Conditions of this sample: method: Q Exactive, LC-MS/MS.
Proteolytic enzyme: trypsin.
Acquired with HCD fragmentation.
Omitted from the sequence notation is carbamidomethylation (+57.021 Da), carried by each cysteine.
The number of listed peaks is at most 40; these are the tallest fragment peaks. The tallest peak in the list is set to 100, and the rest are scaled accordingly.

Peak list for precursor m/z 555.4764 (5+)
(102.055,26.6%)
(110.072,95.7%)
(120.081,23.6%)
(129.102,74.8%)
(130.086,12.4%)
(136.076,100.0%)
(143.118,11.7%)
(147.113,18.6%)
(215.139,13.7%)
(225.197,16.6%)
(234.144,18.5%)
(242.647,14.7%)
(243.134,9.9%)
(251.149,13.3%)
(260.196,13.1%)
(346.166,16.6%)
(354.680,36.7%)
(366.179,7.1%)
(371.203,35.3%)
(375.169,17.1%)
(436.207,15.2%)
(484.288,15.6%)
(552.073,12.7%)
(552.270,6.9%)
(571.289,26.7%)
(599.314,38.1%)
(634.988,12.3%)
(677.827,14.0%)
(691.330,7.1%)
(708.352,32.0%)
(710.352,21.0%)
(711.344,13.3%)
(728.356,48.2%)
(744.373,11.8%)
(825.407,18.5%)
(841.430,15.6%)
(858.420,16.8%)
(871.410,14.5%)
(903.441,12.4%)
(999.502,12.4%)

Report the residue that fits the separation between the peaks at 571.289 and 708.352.
The residue mass of histidine (H) is 137.059, which matches the gap of 137.063.

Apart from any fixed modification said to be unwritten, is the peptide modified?
No, there is none to report.

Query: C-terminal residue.
It is lysine (K).

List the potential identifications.
* KMDPVHYPSLADKYESALEDLHSK, probability 0.99

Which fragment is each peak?
y1 147.113
y2 234.144
y3 371.203
y4 484.288
y4++ 242.647
y5 599.314
y6 728.356
y7 841.430
y9 999.502
y12++ 710.352
y16++ 903.441
y17+++ 634.988
b3 375.169
b5 571.289
b6 708.352
b6++ 354.680
b7 871.410
b7++ 436.207
b12++ 677.827
y1-H2O 129.102
y1-NH3 130.086
b6-NH3 691.330
b6-NH3++ 346.166
parent-NH3^5 552.073
LE-CO internal 215.139
LE internal 243.134
LH internal 251.149
DLH internal 366.179
imm(E) 102.055
imm(H) 110.072
imm(Y) 136.076
parent-NH3^5 isotope 552.270

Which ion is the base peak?
The ion observed at m/z 136.076 is imm(Y). It represents the immonium ion of tyrosine.